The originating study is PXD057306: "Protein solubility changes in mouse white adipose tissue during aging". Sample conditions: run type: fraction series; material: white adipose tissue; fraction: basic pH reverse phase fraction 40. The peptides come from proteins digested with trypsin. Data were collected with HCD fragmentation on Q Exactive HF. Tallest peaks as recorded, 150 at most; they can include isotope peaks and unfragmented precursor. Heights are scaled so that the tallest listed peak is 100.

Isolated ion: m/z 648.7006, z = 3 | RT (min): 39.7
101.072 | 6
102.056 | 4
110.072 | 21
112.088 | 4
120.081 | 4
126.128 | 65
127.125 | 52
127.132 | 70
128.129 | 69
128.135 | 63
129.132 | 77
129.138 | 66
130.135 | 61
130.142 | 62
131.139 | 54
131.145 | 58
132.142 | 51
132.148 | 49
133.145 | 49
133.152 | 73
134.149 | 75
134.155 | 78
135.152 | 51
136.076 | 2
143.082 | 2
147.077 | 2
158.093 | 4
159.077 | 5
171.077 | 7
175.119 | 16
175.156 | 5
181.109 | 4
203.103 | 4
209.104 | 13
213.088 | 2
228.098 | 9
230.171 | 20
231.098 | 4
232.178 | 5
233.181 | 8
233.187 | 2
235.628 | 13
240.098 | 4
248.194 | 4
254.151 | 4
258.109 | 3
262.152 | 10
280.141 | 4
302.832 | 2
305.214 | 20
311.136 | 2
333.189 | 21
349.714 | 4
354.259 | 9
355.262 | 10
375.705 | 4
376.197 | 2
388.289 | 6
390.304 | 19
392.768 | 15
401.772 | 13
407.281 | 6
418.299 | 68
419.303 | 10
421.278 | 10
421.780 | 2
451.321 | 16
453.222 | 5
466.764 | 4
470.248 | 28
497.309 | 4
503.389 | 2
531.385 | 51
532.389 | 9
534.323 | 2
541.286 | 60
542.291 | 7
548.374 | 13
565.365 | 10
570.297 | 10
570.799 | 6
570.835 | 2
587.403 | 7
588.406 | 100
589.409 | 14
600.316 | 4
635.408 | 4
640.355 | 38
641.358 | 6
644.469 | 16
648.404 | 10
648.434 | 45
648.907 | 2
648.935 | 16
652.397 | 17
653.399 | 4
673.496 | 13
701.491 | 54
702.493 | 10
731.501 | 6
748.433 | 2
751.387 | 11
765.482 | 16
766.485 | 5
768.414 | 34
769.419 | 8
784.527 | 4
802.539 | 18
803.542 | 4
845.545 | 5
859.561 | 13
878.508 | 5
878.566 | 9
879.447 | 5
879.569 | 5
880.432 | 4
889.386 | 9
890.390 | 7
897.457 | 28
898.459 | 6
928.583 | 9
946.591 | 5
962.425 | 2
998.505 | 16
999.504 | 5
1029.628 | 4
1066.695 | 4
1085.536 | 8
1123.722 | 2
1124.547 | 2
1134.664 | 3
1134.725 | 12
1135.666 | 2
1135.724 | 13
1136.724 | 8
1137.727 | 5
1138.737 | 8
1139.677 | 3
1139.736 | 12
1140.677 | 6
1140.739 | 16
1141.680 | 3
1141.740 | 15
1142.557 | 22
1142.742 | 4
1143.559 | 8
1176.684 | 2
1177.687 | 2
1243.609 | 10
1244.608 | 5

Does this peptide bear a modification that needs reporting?
Yep: a TMTpro tag on the N-terminus.

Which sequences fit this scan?
[TMTpro]-LLGLTGSTEQVAHASR
ID confidence: near certain
Other candidates: none

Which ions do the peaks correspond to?
175.119 is y1, 262.152 is y2, 333.189 is y3, 470.248 is y4, 235.628 is y4^2+, 541.286 is y5, 640.355 is y6, 768.414 is y7, 897.457 is y8, 998.505 is y9, 1085.536 is y10, 1142.557 is y11, 1243.609 is y12, 418.299 is b1, 531.385 is b2, 588.406 is b3, 701.491 is b4, 802.539 is b5, 859.561 is b6, 946.591 is b7, 1176.684 is b9, 158.093 is y1-NH3, 453.222 is y4-NH3, 751.387 is y7-NH3, 375.705 is y7-H2O^2+, 376.197 is y7-NH3^2+, 879.447 is y8-H2O, 880.432 is y8-NH3, 1124.547 is y11-H2O, 784.527 is b5-H2O, 928.583 is b7-H2O, 1029.628 is b8-H2O, 390.304 is a1, 503.389 is a2, 673.496 is a4, 159.077 is internal-TG, 181.109 is internal-AH-CO, 203.103 is internal-TE-CO, 209.104 is internal-AH, 213.088 is internal-TE-H2O, 231.098 is internal-TE, 240.098 is internal-EQ-H2O, 258.109 is internal-EQ, 280.141 is internal-AHA, 101.072 is immonium Q, 102.056 is immonium E, 110.072 is immonium H, 112.088 is immonium R-NH3, 305.214 is whole tag, 126.128 is tag reporter, 127.125 is tag reporter, 127.132 is tag reporter, 128.129 is tag reporter, 128.135 is tag reporter, 129.132 is tag reporter, 129.138 is tag reporter, 130.135 is tag reporter, 130.142 is tag reporter, 131.139 is tag reporter, 131.145 is tag reporter, 132.142 is tag reporter, 132.148 is tag reporter, 133.145 is tag reporter, 133.152 is tag reporter, 134.149 is tag reporter, 134.155 is tag reporter, 135.152 is tag reporter, 419.303 is b1 isotope, 532.389 is b2 isotope, 542.291 is y5 isotope, 589.409 is b3 isotope, 641.358 is y6 isotope, 702.493 is b4 isotope, 769.419 is y7 isotope, 803.542 is b5 isotope, 898.459 is y8 isotope, 999.504 is y9 isotope, 1143.559 is y11 isotope, 1177.687 is b9 isotope, 1244.608 is y12 isotope

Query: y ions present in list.
y1, y2, y3, y4, y5, y6, y7, y8, y9, y10, y11 and y12.

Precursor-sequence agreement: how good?
+2.0 ppm, based on a calculated m/z of 648.6993.